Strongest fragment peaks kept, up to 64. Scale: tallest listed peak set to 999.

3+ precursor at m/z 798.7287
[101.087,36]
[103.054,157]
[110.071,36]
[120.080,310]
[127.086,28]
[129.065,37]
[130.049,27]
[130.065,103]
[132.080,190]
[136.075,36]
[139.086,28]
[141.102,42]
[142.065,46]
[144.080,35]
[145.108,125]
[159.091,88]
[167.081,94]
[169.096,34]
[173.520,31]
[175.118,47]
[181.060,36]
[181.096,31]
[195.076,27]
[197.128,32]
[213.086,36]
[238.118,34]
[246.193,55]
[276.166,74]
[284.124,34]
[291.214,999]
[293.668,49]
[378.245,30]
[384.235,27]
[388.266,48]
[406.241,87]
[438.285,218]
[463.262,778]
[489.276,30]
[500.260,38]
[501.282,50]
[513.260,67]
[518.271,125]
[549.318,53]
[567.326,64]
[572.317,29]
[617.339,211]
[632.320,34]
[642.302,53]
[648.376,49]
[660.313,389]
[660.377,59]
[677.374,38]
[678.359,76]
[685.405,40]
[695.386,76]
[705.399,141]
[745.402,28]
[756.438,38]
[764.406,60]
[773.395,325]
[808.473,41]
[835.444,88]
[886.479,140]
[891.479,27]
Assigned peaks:
145.108  whole tag
159.091  Imm-W
291.214  y1
406.241  y2
463.262  y3
513.260  b4-18
632.320  a5
642.302  b5-18
660.313  b5
745.402  a6
773.395  b6
886.479  b7
Putative peptide: (+144.10)-MGPTELLIEMEDWK(+114.03)GDK(+144.10) (prob. 90%)
PTMs: an iTRAQ 4-plex tag on the N-terminus, glutarylation on K14 and an iTRAQ 4-plex tag on K17 | Calculated monoisotopic mass: 2393.1738 Da | Mass error: -4.0 ppm | Share of listed intensity explained: 48% | Cleavages seen: 6 of 16 | Species: Homo sapiens | Measured neutral mass: 2393.164 Da

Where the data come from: Sample organism: Homo sapiens. Conditions of this sample: material: brain vessel tissue; groups in itraq mix: control and three intracranial aneurysm subgroups (pooled). Digested with trypsin. Acquisition details: instrument LTQ Orbitrap, fragmentation HCD.